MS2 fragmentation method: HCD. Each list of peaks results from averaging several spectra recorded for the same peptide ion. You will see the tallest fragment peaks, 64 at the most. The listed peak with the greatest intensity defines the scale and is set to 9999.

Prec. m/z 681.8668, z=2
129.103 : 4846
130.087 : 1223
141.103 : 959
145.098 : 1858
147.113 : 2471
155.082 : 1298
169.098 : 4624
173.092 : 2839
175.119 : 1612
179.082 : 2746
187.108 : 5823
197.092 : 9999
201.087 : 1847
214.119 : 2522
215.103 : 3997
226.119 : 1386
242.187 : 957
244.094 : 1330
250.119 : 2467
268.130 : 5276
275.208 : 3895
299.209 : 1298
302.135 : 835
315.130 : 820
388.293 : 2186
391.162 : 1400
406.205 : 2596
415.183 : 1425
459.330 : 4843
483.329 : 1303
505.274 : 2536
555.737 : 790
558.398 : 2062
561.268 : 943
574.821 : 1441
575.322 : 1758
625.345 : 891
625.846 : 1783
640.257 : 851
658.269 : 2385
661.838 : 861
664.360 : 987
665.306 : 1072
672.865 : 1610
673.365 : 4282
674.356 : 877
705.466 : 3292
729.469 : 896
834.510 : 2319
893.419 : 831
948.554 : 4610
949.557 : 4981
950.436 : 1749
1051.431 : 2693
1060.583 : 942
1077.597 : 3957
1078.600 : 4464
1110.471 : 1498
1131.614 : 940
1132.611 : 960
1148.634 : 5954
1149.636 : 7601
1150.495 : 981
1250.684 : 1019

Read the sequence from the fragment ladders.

The neutral mass calculated from the precursor m/z 681.8668 and charge 2+ is 1361.719 Da.

y ions read from the C-terminal end; the starting point is water plus a proton (19.018):
y1 147.113: +128.095 = K
y2 275.208: +128.095 = K
y3 388.293: +113.085 = L/I
y4 459.330: +71.037 = A
y5 558.398: +99.068 = V
y6 705.466: +147.068 = F
y7 834.510: +129.044 = E
y8 948.554: +114.044 = N
y9 1077.597: +129.043 = E
y10 1148.634: +71.037 = A
Subtracting the last y ion from MH+: 214.09 = possibly D + V

Series: b; read from: N-terminus; start: a proton (1.007):
b2 215.103: +214.096 = possibly D + V
b4 415.183: +200.080 = possibly A + E, or C + P
b6 658.269: +243.086 = possibly D + Q, or E + N, or G + W

Reading, N- to C-terminus: <214.096>AENEFVALKK (unresolved stretches are given as masses). L stands for leucine or isoleucine, which have the same mass.

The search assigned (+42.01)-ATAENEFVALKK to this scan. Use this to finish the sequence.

The gap of 214.096 is (+42.01)-AT, calculated 214.095.
Whole peptide: calculated 1361.719 Da, measured 1361.719.

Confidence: 0.99
Labelled peaks:
129.103	y1-H2O
130.087	y1-NH3
145.098	internal TA-CO
147.113	y1
155.082	internal TA-H2O
173.092	internal TA
187.108	a2
197.092	b2-H2O
201.087	internal AE
215.103	b2
242.187	internal LK
244.094	internal EN
268.130	b3-H2O
275.208	y2
302.135	internal TAE
315.130	internal AEN
388.293	y3
391.162	internal NEF
415.183	b4
459.330	y4
558.398	y5
574.821	y10²⁺
575.322	y10²⁺ iso1
625.345	y11²⁺
640.257	b6-H2O
658.269	b6
672.865	parent-H2O²⁺
705.466	y6
834.510	y7
948.554	y8
949.557	y8 iso1
1077.597	y9
1078.600	y9 iso1
1131.614	y10-NH3
1132.611	y10-NH3 iso1
1148.634	y10
1149.636	y10 iso1